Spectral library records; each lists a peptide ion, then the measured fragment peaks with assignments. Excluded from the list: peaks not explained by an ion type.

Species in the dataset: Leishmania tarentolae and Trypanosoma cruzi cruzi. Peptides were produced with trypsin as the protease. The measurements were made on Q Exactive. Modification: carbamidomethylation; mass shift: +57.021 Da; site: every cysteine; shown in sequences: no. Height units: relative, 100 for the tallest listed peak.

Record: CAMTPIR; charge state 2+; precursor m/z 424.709
204.080, 100 = a2
617.345, 65 = y5
133.043, 52 = a1
232.075, 52 = b2
385.256, 43 = y3
486.305, 39 = y4
70.066, 38 = P immonium
175.119, 30 = y1
104.053, 18 = M immonium
688.381, 17 = y6
368.230, 13 = y3-17
363.116, 13 = b3
86.097, 8 = L/I immonium
599.334, 8 = y5-18
214.064, 5 = b2-18
468.293, 4 = y4-18
211.144, 4 = internal-PI
Reliability: 99%

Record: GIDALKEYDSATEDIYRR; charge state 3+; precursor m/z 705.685
823.395, 100 = y13^2
759.346, 75 = y12^2
286.139, 51 = b3
972.964, 43 = y16^2
694.823, 41 = y11^2
879.934, 37 = y14^2
185.129, 27 = internal-AL
555.779, 23 = y9^2
357.176, 22 = b4
304.187, 22 = y4^2
915.959, 21 = y15^2 M+1
171.112, 20 = b2
175.119, 19 = y1
607.363, 14 = y4
915.453, 14 = y15^2
442.266, 13 = internal-ALKE
157.133, 10 = internal-AL-28
329.180, 9 = a4
613.292, 9 = y10^2
Reliability: 99%

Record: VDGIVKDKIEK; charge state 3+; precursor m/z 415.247
86.097, 100 = L/I immonium
129.102, 94 = y1-18
143.118, 46 = internal-GI-28
286.140, 43 = internal-DGI
187.108, 41 = a2
147.113, 41 = y1
760.457, 38 = y6
258.145, 36 = y2-18
859.525, 36 = y7
215.103, 31 = b2
572.833, 31 = y10^2
632.361, 27 = y5
130.086, 25 = y1-17
515.319, 19 = y9^2
276.155, 19 = y2
171.113, 17 = internal-GI
517.335, 12 = y4
614.352, 12 = y5-18
228.170, 11 = internal-VK
430.266, 10 = y7^2
389.238, 9 = y3
485.308, 8 = internal-KDKI
372.223, 8 = internal-KDK
272.124, 8 = b3
173.056, 7 = internal-DG
563.829, 7 = y10-18^2
385.209, 7 = b4
357.214, 7 = a4
244.128, 7 = a3
742.448, 6 = y6-18
841.512, 5 = y7-18
Reliability: 99%

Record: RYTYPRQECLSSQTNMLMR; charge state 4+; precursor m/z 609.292
627.788, 100 = b9^2
664.326, 66 = y5
765.371, 57 = y6
727.843, 52 = b11^2
550.283, 51 = y4
684.326, 50 = b10^2
419.243, 49 = y3
547.773, 35 = b8^2
175.119, 32 = y1
306.160, 31 = y2
835.895, 29 = b13^2 M+1
582.783, 28 = y10-17^2 M+1
771.868, 27 = b12^2 M+1
762.855, 25 = b12-17^2
835.387, 24 = b13^2
771.367, 24 = b12^2
582.285, 23 = y10-17^2
877.415, 19 = y14^2
Reliability: 99%

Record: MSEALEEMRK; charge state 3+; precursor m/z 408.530
104.053, 100 = M immonium
86.097, 63 = L/I immonium
217.082, 47 = internal-SE
692.339, 42 = y5
189.087, 36 = internal-SE-28
288.119, 33 = internal-SEA
102.055, 28 = E immonium
563.298, 24 = y4
876.461, 21 = y7
805.423, 21 = y6
434.254, 18 = y3
157.134, 17 = internal-AL-28
191.085, 14 = a2
185.129, 9 = internal-AL
674.327, 7 = y5-18
147.113, 7 = y1
219.079, 6 = b2
129.102, 6 = y1-18
201.087, 5 = internal-EA
303.214, 5 = y2
546.771, 5 = y9^2
403.215, 5 = y6^2
438.733, 5 = y7^2
173.092, 5 = internal-EA-28
270.109, 5 = internal-SEA-18
130.086, 4 = y1-17
243.133, 4 = internal-LE
Reliability: 99%